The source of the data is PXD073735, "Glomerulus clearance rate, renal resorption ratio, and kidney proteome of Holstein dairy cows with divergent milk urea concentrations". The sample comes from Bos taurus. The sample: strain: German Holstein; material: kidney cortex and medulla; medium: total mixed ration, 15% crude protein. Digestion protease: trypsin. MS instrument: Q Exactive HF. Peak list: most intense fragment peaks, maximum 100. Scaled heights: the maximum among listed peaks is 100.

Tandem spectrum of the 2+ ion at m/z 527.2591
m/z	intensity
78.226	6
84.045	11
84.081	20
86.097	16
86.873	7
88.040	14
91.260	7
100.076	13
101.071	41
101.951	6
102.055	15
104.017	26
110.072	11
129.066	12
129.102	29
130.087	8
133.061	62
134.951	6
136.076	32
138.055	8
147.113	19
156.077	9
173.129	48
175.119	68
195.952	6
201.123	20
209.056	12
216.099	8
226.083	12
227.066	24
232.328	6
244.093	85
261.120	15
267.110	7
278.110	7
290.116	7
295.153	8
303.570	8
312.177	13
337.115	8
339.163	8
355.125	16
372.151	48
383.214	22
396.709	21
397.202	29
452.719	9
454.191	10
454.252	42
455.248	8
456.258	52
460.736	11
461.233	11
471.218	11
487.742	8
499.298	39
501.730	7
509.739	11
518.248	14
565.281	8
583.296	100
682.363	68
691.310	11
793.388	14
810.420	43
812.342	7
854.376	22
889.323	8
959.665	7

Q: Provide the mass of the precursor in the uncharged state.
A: Mass (neutral) 1052.504 Da, computed as (m/z − 1.00728) × 2.

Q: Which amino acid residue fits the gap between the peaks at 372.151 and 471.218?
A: That is a gap of 99.067, so it matches valine (V) (residue mass 99.068).

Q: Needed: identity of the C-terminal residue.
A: Residue: arginine (R).

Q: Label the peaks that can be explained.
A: 175.119 (y1+); 312.177 (y2+); 383.214 (y3+); 454.252 (y4+); 583.296 (y5+); 682.363 (y6+); 810.420 (y7+); 244.093 (b2+); 372.151 (b3+); 471.218 (b4+); 295.153 (y2-NH3+); 565.281 (y5-H2O+); 793.388 (y7-NH3+); 396.709 (y7-H2O++); 397.202 (y7-NH3++); 460.736 (y8-H2O++); 461.233 (y8-NH3++); 226.083 (b2-H2O+); 227.066 (b2-NH3+); 355.125 (b3-NH3+); 454.191 (b4-NH3+); 88.040 (a1+); 216.099 (a2+); 518.248 (p-H2O++); 84.045 (imm E-H2O); 101.071 (imm Q); 102.055 (imm E); 110.072 (imm H)

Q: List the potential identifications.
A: DQQVEAAHR (confident)

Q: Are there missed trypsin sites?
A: It has none.

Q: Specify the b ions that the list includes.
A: b2, b3 and b4.

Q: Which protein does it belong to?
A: Reticulophagy regulator family member 3 (RETREG3, E1BBW7), residues 32 to 40.

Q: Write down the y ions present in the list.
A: y1, y2, y3, y4, y5, y6 and y7.